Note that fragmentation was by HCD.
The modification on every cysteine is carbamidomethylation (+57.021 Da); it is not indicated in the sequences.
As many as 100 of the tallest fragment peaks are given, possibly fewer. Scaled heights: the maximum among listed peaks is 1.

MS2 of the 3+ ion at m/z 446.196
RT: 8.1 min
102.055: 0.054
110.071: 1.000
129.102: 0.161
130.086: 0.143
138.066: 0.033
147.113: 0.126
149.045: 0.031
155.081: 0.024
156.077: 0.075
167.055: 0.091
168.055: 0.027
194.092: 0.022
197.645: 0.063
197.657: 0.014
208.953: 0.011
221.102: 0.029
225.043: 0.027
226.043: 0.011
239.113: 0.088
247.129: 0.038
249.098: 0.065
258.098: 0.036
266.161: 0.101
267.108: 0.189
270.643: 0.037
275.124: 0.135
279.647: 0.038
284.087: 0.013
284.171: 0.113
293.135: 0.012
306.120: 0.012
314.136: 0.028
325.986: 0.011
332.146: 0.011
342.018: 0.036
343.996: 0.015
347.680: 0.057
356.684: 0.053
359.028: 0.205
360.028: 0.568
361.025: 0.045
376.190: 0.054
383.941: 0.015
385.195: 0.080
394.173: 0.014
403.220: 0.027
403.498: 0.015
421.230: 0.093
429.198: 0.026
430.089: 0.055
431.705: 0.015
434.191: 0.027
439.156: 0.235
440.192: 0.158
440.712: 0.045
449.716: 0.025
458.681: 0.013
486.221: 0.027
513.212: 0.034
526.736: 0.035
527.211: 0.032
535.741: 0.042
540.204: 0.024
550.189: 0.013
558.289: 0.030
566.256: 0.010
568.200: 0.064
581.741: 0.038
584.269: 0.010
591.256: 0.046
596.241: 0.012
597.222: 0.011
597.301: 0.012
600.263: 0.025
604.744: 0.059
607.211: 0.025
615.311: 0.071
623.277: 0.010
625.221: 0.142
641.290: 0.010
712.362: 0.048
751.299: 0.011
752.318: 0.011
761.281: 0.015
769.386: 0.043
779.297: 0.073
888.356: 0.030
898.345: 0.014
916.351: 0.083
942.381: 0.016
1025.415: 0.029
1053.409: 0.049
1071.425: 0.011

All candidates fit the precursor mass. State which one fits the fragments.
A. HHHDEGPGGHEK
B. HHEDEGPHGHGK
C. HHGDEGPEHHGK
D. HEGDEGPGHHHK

Best fit: D

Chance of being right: 0.99
Assignments:
110.07	immonium H
439.16	b4
267.11	b2
129.10	y1-H2O
440.19	parent-H2O^3+
130.09	y1-NH3
625.22	b6
275.12	int(HH)
147.11	y1
284.17	y2
266.16	y2-H2O
421.23	y3
239.11	a2
916.35	b9
385.20	y7^2+
779.30	b8
615.31	y5
249.10	b2-H2O
568.20	b5
102.06	immonium E
356.68	y6^2+
1053.41	b10
712.36	y6
591.26	y11-H2O^2+
440.71	y8-H2O^2+
769.39	y7
535.74	y10^2+
279.65	y4^2+
247.13	int(HH-CO)
526.74	y10-H2O^2+
527.21	b10^2+
888.36	a9
558.29	y4
1025.42	a10
403.22	y3-H2O
429.20	int(PGHH)
607.21	b6-H2O
449.72	y8^2+
600.26	y11^2+
540.20	a5
155.08	int(GP)
761.28	b8-H2O
898.35	b9-H2O
458.68	b9^2+
550.19	b5-H2O
306.12	b3-H2O
332.15	int(GHH)
751.30	a8
597.22	a6
566.26	int(PGHHH)